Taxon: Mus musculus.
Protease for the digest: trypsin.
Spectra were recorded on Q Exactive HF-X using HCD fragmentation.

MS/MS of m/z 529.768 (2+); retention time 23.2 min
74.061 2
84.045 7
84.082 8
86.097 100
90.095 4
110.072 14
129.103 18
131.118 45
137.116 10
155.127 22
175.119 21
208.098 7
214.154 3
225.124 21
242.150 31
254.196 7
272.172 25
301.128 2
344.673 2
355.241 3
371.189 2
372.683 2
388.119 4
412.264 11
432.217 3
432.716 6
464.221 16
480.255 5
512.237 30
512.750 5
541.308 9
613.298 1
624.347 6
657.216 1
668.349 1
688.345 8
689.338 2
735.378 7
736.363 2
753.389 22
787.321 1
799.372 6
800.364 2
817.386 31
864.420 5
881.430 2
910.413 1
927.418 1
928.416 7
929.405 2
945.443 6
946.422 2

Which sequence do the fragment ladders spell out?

In neutral form, the 2+ precursor at m/z 529.768 has a mass of 1057.521 Da.

Series: y; read from: C-terminus; start: water plus a proton (19.018):
y1 155.127: +136.109 = K(+8.01)
y2 254.196: +99.069 = V
y4 412.264: +158.068 = tentatively A + S, or G + T, order unknown
y5 541.308: +129.044 = E
y6 688.345: +147.037 = M(+15.99)
y7 817.386: +129.041 = E
y8 945.443: +128.057 = Q
Taking the last y ion from MH+ leaves 113.09 = L/I

We read the b series from the N-terminus, starting from a proton (1.007):
b2 242.150: +241.143 = tentatively L/I + Q, order unknown
b3 371.189: +129.039 = E

Combined: LQEM[Oxidation]E<158.068>VK[Label:13C(6)15N(2)]. These steps give only the mass of each gap. Each L may be isoleucine.

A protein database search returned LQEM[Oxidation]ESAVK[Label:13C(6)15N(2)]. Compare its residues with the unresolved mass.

SA accounts for the 158.068 gap (calc. 158.069).
Total: 1057.521 Da calculated, 1057.521 Da from the precursor.

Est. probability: 0.99
Peaks accounted for: 155.13 y(1); 254.20 y(2); 412.26 y(4); 541.31 y(5); 688.35 y(6); 344.67 y(6)^2+; 817.39 y(7); 945.44 y(8); 242.15 b(2); 371.19 b(3); 137.12 y(1)-H2O; 624.35 y(6)-CH4SO; 753.39 y(7)-CH4SO; 799.37 y(7)-H2O; 800.36 y(7)-NH3; 928.42 y(8)-NH3; 464.22 y(8)-H2O^2+; 225.12 b(2)-NH3; 214.15 a(2); 84.05 E-H2O immonium; 86.10 L/I immonium